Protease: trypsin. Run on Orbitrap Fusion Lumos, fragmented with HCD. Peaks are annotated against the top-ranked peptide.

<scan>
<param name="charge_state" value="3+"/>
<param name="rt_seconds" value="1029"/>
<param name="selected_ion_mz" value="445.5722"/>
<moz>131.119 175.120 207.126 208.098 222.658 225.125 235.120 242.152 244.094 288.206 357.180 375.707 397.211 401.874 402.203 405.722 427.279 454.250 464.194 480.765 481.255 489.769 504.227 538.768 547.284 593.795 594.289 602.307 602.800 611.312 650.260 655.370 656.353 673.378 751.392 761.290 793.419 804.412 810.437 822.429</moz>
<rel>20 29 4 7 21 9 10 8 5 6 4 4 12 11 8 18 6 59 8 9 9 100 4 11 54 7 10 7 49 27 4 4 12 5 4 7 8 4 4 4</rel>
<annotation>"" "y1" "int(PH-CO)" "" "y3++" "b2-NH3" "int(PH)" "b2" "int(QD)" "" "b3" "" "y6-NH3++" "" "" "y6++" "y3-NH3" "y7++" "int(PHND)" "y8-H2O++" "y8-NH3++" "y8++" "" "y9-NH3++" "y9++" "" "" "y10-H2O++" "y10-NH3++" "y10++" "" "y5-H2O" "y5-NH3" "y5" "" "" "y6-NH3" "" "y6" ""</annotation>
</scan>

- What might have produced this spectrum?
  LQDAPHNDLRR (0.99)

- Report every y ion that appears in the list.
  y1, y3, y5, y6, y7, y8, y9 and y10.

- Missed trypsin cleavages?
  1, C-terminal to R10.

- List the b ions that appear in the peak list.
  b2 and b3.